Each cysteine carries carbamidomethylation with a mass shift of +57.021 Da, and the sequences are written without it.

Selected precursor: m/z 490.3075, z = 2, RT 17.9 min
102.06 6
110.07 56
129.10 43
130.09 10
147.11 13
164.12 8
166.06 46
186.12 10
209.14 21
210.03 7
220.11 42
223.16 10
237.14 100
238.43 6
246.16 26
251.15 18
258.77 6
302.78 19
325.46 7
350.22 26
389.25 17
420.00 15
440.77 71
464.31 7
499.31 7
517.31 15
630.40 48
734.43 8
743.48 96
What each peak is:
m/z 110.07: imm(H)
m/z 129.10: y1-H2O
m/z 130.09: y1-NH3
m/z 147.11: y1
m/z 186.12: int(GK)
m/z 209.14: a2
m/z 223.16: int(HL-CO)
m/z 237.14: b2
m/z 251.15: int(HL)
m/z 350.22: b3
m/z 389.25: y4
m/z 440.77: y8^2+
m/z 517.31: y5
m/z 630.40: y6
m/z 743.48: y7
ID: VHLLQGGKK [0.99]
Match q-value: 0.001
Precursor neutral mass: 978.600 Da
Residues whose order the peaks leave open: G6-K8

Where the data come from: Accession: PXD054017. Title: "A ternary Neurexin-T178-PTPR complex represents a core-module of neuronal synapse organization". The study's record names Mus musculus and Rattus norvegicus. The protein sample was treated with trypsin for digestion. Fragmentation was done with HCD.